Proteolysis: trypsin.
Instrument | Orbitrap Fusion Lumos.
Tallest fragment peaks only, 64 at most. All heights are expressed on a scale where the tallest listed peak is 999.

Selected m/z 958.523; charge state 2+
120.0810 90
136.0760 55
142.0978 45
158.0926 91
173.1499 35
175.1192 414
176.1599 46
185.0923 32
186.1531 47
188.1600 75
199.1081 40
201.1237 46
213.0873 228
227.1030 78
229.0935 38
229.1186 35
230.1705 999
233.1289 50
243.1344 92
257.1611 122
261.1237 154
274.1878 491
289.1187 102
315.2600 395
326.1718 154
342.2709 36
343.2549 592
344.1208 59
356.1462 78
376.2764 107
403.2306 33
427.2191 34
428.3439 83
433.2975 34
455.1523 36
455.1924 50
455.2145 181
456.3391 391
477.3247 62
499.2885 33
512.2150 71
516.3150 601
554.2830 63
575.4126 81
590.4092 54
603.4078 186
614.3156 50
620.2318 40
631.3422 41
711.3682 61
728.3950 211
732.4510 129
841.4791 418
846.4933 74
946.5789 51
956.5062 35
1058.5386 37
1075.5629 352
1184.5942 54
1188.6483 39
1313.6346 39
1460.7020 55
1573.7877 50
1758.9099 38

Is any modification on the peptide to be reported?
Yes. Reportable: a TMT 6/10/11-plex tag on the N-terminus.

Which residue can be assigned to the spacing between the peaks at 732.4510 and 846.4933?
The observed gap, 114.0423, agrees with the residue mass of asparagine (N), 114.0429.

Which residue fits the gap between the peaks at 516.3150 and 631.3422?
Observed 115.0272, residue mass 115.0269, matched to aspartate (D).

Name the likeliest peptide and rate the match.
[TMT6plex]-LLFENNDIPDLEVR 99%

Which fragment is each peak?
[(120.0810, "immonium F"), (158.0926, "y1-NH3"), (175.1192, "y1"), (185.0923, "int. PD-CO"), (201.1237, "int. DI-CO"), (213.0873, "int. PD"), (229.0935, "int. NN"), (229.1186, "int. DI"), (230.1705, "cleaved tag"), (243.1344, "int. LE"), (257.1611, "y2-NH3"), (274.1878, "y2"), (315.2600, "a1"), (326.1718, "int. DIP"), (343.2549, "b1"), (344.1208, "int. NND"), (403.2306, "y3"), (428.3439, "a2"), (455.2145, "int. PDLE"), (456.3391, "b2"), (499.2885, "y4-NH3"), (516.3150, "y4"), (554.2830, "int. PDLEV"), (575.4126, "a3"), (603.4078, "b3"), (614.3156, "y5-NH3"), (631.3422, "y5"), (711.3682, "y6-NH3"), (728.3950, "y6"), (732.4510, "b4"), (841.4791, "y7"), (846.4933, "b5"), (956.5062, "y8"), (1058.5386, "b7-NH3"), (1075.5629, "b7"), (1184.5942, "y10"), (1188.6483, "b8"), (1313.6346, "y11"), (1460.7020, "y12"), (1573.7877, "y13")]